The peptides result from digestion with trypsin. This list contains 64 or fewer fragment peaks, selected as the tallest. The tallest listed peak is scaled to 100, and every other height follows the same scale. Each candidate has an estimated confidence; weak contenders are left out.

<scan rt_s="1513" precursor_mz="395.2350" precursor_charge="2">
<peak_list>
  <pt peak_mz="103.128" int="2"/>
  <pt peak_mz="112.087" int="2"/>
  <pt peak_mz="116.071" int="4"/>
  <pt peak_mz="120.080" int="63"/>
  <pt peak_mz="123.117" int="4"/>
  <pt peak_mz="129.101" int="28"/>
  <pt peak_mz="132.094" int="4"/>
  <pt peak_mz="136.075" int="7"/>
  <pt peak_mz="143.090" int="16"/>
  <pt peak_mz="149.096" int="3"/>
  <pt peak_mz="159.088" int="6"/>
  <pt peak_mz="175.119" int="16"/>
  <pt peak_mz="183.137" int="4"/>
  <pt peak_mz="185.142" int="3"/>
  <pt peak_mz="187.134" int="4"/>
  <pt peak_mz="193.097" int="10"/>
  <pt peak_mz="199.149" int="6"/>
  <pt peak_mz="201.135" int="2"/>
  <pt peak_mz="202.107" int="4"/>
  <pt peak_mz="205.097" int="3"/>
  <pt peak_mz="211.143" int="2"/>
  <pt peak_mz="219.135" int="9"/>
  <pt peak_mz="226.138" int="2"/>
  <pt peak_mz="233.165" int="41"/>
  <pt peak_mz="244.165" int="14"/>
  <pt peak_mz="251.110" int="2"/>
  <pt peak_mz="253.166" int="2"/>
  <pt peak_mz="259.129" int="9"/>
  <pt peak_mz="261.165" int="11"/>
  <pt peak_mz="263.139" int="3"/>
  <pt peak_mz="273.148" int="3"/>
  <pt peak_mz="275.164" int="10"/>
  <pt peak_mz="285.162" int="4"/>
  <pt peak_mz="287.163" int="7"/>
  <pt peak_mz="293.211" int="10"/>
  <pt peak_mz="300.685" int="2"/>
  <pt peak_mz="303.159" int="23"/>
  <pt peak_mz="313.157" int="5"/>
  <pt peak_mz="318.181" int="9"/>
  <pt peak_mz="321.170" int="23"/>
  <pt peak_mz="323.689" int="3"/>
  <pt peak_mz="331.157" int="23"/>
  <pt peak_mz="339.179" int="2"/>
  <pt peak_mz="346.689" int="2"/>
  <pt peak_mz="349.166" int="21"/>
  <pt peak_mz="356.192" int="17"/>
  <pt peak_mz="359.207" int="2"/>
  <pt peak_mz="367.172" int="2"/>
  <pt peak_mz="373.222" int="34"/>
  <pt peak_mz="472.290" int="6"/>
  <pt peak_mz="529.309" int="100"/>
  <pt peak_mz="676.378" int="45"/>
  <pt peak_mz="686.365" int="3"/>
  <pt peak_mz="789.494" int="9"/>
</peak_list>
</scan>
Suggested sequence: LFGVPTR (98%)
PTMs: none; Precursor mass error: +1.2 ppm; Cleavages seen: 5 of 6; Termini: one end was not made by the enzyme; Stretches of unproven order: P5-T6
Labelled peaks:
529.309  y5+
120.080  F immonium
676.378  y6+
233.165  a2+
373.222  y3+
356.192  y3-NH3+
175.119  y1+
261.165  b2+
318.181  b3+
472.290  y4+
205.097  FG internal
112.087  R-NH3 immonium